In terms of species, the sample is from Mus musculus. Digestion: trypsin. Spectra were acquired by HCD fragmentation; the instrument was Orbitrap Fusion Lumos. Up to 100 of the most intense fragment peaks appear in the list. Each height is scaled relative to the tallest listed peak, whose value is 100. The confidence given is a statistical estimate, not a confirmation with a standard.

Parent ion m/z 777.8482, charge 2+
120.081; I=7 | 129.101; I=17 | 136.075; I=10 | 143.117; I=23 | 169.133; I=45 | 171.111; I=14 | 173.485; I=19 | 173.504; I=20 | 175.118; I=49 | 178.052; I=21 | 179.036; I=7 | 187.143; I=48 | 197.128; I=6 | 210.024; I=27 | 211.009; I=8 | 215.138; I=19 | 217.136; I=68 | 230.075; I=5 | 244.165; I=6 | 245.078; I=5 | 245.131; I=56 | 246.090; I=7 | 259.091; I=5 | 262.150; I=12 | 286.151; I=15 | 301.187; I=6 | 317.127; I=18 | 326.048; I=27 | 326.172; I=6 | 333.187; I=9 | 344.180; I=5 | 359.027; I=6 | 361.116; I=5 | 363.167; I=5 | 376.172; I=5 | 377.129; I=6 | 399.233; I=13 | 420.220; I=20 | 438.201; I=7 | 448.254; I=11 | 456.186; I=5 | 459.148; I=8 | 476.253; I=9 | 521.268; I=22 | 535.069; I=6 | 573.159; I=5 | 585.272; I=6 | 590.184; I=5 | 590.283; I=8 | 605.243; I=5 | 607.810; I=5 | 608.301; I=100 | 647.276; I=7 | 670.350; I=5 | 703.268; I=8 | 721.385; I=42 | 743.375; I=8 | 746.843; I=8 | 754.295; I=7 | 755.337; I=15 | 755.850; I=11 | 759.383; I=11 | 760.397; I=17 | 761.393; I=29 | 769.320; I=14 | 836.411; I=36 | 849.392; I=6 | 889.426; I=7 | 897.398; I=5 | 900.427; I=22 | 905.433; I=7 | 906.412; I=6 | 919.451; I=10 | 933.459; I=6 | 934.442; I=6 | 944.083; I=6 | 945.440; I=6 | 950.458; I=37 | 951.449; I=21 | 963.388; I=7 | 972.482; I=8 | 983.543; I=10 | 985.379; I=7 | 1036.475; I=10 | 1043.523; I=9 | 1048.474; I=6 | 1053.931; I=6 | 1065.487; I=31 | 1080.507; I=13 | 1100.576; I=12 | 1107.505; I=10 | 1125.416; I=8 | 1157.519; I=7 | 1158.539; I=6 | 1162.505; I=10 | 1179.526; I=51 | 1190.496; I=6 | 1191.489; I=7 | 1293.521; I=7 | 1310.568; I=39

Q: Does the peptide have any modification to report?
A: No, none.

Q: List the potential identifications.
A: LMMNDNDISTSASR
Chance of being right: 99%
Other contenders: none close

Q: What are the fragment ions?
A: 175.118 y1, 262.150 y2, 333.187 y3, 420.220 y4, 521.268 y5, 608.301 y6, 721.385 y7, 836.411 y8, 950.458 y9, 1065.487 y10, 1179.526 y11, 1310.568 y12, 245.131 b2, 376.172 b3, 605.243 b5, 590.283 y6-H2O, 1162.505 y11-NH3, 647.276 y12-NH3++, 217.136 a2, 230.075 internal ND, 246.090 internal MN, 361.116 internal MND, 377.129 internal MMN, 459.148 internal NDND